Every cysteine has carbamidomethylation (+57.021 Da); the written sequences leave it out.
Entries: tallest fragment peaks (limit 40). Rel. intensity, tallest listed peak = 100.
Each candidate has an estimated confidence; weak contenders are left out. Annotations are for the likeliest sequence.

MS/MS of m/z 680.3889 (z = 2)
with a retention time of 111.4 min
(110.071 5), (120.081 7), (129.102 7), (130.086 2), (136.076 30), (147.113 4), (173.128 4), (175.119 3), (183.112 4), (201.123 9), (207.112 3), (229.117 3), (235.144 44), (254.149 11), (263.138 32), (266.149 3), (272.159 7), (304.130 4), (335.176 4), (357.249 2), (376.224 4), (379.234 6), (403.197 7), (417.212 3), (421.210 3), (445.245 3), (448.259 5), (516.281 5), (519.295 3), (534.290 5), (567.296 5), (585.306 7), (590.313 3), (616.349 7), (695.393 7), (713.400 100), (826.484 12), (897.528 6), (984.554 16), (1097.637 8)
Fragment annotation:
ion	m/z
y1	147.11
y3	335.18
y4	448.26
y5	519.30
y6	616.35
y7	713.40
y8	826.48
y9	897.53
y10	984.55
y11	1097.64
b2	263.14
b3	376.22
b5	534.29
y1-H2O	129.10
y1-NH3	130.09
b4-H2O	445.25
b5-H2O	516.28
a2	235.14
internal-IS-CO	173.13
internal-IS-H2O	183.11
internal-IS	201.12
internal-ISA-H2O	254.15
internal-PPA	266.15
internal-ISA	272.16
internal-AIPP	379.23
internal-PPALGM	567.30
Y immonium	136.08
Ranked matches:
1. YVISAIPPALGMK | 99%
Elemental formula: C64H106N14O16S | Calculated mass: 1358.7632 Da | Explained intensity: 86% | Backbone bonds with an ion: 10 of 12 | Protein's organism: Mus musculus | Neutral mass: 1358.763 Da

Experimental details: Material from Mus musculus was analysed. The sample: genotype: wild type; material: intestine; extract: integral membrane fraction (carbonate-extracted); time: adult. The peptides result from digestion with trypsin.